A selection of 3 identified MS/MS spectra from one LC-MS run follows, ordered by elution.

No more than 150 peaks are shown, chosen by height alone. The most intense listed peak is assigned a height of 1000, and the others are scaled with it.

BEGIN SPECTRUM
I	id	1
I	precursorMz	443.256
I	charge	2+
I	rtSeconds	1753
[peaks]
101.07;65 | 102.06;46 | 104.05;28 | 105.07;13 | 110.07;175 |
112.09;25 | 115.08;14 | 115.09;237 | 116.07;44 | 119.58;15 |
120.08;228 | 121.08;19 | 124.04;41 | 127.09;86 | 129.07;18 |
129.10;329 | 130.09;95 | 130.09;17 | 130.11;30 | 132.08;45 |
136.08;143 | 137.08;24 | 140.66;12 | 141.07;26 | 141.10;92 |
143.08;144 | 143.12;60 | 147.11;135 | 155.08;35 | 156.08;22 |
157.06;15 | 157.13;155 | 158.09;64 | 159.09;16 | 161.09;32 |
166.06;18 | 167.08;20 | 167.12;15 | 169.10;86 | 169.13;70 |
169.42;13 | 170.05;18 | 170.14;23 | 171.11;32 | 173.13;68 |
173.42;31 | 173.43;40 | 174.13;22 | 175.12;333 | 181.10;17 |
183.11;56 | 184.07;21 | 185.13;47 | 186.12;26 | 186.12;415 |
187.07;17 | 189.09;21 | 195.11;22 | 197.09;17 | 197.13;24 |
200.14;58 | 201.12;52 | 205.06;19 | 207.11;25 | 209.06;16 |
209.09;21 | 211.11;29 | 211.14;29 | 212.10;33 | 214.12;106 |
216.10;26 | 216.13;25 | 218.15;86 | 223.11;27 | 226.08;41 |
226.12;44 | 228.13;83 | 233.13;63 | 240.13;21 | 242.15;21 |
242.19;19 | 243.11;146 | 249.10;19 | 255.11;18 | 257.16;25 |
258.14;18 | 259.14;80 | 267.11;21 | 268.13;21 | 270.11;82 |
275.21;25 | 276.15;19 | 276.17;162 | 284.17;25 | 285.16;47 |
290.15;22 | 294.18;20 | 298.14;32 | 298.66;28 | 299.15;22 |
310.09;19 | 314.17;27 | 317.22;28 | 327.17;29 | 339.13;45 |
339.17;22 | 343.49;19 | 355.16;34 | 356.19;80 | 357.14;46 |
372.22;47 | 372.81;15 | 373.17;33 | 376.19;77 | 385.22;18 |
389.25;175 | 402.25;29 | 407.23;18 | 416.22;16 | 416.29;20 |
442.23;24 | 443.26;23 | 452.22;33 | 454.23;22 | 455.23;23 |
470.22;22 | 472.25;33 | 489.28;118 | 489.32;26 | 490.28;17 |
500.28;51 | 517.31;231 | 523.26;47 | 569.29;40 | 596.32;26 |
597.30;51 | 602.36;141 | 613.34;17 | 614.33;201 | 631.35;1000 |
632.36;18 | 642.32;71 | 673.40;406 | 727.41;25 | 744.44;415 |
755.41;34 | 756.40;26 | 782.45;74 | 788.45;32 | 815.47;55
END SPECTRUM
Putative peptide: PGDSIVVAK, 0.90
Share of listed intensity explained: 13%
Bond coverage: 8 of 8
Peak labels: 147.11 y1, 218.15 y2, 317.22 y3, 416.29 y4, 788.45 y8, 155.08 b2, 270.11 b3, 357.14 b4, 470.22 b5, 569.29 b6, 129.10 y1-18, 130.09 y1-17, 200.14 y2-18, 201.12 y2-17, 339.13 b4-18, 452.22 b5-18, 127.09 a2, 442.23 a5, 443.26 p^2, 130.11 y1-18 M+1

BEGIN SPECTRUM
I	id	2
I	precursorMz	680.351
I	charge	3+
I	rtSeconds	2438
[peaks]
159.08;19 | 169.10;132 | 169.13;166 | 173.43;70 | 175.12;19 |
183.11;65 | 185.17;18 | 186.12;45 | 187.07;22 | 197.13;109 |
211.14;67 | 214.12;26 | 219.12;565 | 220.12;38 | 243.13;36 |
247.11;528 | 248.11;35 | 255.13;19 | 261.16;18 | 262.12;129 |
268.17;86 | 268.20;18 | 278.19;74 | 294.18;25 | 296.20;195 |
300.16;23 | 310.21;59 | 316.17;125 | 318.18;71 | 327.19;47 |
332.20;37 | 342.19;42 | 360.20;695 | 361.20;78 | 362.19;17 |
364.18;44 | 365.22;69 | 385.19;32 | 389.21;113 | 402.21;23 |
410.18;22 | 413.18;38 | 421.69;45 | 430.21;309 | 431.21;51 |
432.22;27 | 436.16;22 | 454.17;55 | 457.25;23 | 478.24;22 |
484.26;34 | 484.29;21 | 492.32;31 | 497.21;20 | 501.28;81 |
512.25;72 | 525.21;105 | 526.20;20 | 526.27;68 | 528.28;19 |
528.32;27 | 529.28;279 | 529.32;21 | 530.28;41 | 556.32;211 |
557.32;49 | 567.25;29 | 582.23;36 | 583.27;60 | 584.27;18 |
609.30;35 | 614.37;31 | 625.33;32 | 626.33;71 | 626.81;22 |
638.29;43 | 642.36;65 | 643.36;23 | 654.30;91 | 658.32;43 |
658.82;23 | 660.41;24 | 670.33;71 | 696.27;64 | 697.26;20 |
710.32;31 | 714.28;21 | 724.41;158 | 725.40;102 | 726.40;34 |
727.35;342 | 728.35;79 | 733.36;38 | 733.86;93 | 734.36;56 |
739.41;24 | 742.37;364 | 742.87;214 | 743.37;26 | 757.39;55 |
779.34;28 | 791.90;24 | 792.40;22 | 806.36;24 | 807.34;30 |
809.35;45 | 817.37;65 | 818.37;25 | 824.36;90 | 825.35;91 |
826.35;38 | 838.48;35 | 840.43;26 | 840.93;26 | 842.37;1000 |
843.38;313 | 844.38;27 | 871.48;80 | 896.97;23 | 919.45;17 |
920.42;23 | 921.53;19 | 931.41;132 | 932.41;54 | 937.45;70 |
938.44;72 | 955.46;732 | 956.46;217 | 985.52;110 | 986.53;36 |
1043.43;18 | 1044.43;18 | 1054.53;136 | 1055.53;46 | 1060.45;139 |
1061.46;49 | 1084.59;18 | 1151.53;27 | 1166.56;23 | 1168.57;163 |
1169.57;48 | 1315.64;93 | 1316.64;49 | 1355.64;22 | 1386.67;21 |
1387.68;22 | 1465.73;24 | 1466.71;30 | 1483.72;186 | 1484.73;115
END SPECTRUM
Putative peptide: M[Oxidation]VLPVPAFNVIN[Deamidated]GGSHAGNK, 0.99
Share of listed intensity explained: 82%
Bond coverage: 16 of 19
Peak labels: 261.16 y2, 318.18 y3, 389.21 y4, 526.27 y5, 670.33 y7, 727.35 y8, 364.18 y8^2, 842.37 y9, 421.69 y9^2, 955.46 y10, 478.24 y10^2, 1054.53 y11, 1168.57 y12, 1315.64 y13, 658.32 y13^2, 1386.67 y14, 1483.72 y15, 742.37 y15^2, 791.90 y16^2, 840.43 y17^2, 896.97 y18^2, 247.11 b2, 360.20 b3, 457.25 b4, 556.32 b5, 724.41 b7, 871.48 b8, 985.52 b9, 1084.59 b10, 710.32 y8-17, 824.36 y9-18, 825.35 y9-17, 413.18 y9-17^2, 937.45 y10-18, 938.44 y10-17, 1465.73 y15-18, 1466.71 y15-17, 733.36 y15-18^2, 733.86 y15-17^2, 183.11 b2-64, 296.20 b3-64, 342.19 b3-18, 492.32 b5-64, 660.41 b7-64, 219.12 a2, 332.20 a3, 528.32 a5, 169.10 int PA, 169.13 int PV-28, 186.12 int NV-28, 197.13 int PV, 211.14 int LP, 214.12 int NV, 262.12 int FN, 268.17 int VPA, 294.18 int PVP, 310.21 int VLP, 316.17 int PAF, 365.22 int PVPA, 430.21 int PAFN, 432.22 int AFNV, 529.28 int PAFNV, 626.33 int PVPAFN, 642.36 int PAFNVI, 220.12 a2 M+1, 248.11 b2 M+1, 361.20 b3 M+1, 431.21 int PAFN M+1, 530.28 int PAFNV M+1, 557.32 b5 M+1, 643.36 int PAFNVI M+1, 658.82 y13^2 M+1, 725.40 b7 M+1, 726.40 b7 M+2, 728.35 y8 M+1, 734.36 y15-17^2 M+1, 742.87 y15^2 M+1, 743.37 y15^2 M+2, 792.40 y16^2 M+1, 826.35 y9-17 M+1, 840.93 y17^2 M+1, 843.38 y9 M+1, 844.38 y9 M+2, 956.46 y10 M+1, 986.53 b9 M+1, 1055.53 y11 M+1, 1169.57 y12 M+1, 1316.64 y13 M+1, 1387.68 y14 M+1, 1484.73 y15 M+1

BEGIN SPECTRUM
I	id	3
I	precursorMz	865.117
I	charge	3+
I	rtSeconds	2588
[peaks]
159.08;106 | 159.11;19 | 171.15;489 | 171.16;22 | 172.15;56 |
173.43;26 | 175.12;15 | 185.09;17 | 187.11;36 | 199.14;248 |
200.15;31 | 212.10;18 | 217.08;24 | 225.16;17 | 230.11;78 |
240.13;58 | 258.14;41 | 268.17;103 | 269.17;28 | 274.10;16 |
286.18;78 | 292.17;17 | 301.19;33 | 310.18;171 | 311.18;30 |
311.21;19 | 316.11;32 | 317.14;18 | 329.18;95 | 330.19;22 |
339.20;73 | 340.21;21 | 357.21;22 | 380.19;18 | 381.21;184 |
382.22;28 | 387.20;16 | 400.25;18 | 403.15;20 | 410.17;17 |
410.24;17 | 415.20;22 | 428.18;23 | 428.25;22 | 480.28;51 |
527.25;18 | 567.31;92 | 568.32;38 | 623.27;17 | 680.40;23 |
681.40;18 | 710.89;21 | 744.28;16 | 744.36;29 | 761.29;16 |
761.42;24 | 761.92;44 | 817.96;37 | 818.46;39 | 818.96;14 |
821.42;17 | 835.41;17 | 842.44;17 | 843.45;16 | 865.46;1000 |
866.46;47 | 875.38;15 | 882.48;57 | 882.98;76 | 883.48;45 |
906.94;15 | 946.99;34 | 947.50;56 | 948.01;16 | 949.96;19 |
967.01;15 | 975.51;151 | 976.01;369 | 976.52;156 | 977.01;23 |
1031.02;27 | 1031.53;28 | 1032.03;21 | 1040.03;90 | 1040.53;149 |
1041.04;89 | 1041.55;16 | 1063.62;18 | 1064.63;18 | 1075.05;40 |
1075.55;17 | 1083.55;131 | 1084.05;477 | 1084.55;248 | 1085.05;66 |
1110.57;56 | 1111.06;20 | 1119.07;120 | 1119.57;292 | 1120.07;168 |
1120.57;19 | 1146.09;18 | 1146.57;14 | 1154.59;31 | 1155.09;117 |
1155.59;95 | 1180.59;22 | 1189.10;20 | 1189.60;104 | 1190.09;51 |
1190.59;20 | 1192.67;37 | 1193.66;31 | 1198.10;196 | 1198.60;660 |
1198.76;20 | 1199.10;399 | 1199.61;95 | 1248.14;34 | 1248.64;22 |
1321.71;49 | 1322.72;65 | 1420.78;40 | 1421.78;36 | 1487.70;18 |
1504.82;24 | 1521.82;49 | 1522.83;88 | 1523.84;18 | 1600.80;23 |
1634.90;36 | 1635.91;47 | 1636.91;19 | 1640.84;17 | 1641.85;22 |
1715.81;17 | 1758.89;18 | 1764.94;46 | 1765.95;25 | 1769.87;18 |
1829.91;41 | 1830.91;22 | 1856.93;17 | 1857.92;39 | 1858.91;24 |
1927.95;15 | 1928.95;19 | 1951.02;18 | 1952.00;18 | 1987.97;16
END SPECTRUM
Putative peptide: VAEAVDKDELTVEERNLLSVAYK as its M+2 isotope, 0.90
Share of listed intensity explained: 15%
Bond coverage: 12 of 22
Peak labels: 310.18 y2, 381.21 y3, 480.28 y4, 567.31 y5, 680.40 y6, 1063.62 y9, 1192.67 y10, 1321.71 y11, 1420.78 y12, 710.89 y12^2, 1521.82 y13, 761.42 y13^2, 1634.90 y14, 817.96 y14^2, 882.48 y15^2, 292.17 y2-18, 311.18 y2 M+1, 382.22 y3 M+1, 568.32 y5 M+1, 681.40 y6 M+1, 761.92 y13^2 M+1, 818.46 y14^2 M+1, 818.96 y14^2 M+2, 882.98 y15^2 M+1, 883.48 y15^2 M+2, 1064.63 y9 M+1, 1193.66 y10 M+1, 1322.72 y11 M+1, 1421.78 y12 M+1, 1522.83 y13 M+1, 1523.84 y13 M+2, 1635.91 y14 M+1, 1636.91 y14 M+2

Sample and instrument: The protease used was trypsin. Fragmentation by HCD; spectra measured on Orbitrap Fusion.